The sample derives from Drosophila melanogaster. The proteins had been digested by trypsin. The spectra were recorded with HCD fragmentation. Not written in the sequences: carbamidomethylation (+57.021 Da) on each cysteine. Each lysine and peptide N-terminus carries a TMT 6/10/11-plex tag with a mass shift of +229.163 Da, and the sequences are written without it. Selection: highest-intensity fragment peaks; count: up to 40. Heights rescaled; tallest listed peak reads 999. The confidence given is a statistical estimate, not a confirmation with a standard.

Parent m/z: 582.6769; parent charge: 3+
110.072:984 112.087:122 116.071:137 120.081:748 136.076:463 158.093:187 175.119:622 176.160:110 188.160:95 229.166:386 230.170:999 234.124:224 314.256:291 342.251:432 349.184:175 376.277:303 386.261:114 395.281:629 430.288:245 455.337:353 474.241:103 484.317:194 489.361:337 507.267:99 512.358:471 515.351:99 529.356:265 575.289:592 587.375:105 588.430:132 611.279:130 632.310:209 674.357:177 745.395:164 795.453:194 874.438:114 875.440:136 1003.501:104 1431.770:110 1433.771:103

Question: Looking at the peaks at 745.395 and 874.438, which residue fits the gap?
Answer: The two peaks differ by 129.043; this matches glutamate (E), residue mass 129.043.

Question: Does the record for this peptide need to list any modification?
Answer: No.

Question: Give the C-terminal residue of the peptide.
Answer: R, that is, arginine.

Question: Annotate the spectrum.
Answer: 112.087 (imm R-NH3), 158.093 (y1-NH3), 175.119 (y1), 230.170 (intact tag), 515.351 (y2-NH3), 575.289 (b3), 674.357 (b4), 745.395 (b5), 874.438 (b6)

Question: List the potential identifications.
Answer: TEDVAEQVIKR (0.99)

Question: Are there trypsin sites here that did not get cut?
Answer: 1: after K10.

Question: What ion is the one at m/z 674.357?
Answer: Identity of m/z 674.357: b4 - the first 4 residues (TEDV), charge 1+.

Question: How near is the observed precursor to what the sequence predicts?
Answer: The calculated value is m/z 582.6769, and the resulting error is 0.0 ppm.

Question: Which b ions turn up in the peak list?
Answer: b3, b4, b5 and b6.